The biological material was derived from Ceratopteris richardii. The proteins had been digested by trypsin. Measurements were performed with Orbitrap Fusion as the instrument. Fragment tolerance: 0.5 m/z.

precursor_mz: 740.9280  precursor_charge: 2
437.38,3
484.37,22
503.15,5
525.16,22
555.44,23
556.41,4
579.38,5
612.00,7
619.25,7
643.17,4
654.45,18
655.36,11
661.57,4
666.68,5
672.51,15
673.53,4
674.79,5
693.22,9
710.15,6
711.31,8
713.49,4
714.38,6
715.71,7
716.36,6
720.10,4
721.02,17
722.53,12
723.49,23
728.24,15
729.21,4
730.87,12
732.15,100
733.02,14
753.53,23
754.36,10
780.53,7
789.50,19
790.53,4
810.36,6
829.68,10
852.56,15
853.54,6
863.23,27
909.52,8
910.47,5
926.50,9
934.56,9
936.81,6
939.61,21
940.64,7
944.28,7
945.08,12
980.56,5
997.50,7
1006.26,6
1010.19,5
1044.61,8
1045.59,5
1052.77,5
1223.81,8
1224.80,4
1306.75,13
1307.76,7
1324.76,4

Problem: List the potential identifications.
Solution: QEGNLSVVVAPVLR
Confidence in the match: 0.99
Not ruled out: none close

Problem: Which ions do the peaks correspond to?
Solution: y(4)+ at 484.37, b(5)-NH3+ at 525.16, y(5)+ at 555.44, y(5)+ iso1 at 556.41, y(6)+ at 654.45, b(7)-NH3+ at 711.31, b(7)+ at 728.24, b(7)+ iso1 at 729.21, p-H2O++ at 732.15, y(7)+ at 753.53, y(7)+ iso1 at 754.36, b(8)-NH3+ at 810.36, y(8)+ at 852.56, y(8)+ iso1 at 853.54, b(9)-NH3+ at 909.52, b(9)-NH3+ iso1 at 910.47, b(9)+ at 926.50, y(9)+ at 939.61, y(9)+ iso1 at 940.64, b(10)-NH3+ at 980.56, b(10)+ at 997.50, y(10)+ at 1052.77, y(12)+ at 1223.81, y(12)+ iso1 at 1224.80, b(13)+ at 1306.75, b(13)+ iso1 at 1307.76

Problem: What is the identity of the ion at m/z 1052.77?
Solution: What appears at m/z 1052.77 is y(10)+, namely the last 10 residues (LSVVVAPVLR), charge 1+.

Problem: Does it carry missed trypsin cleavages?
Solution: None.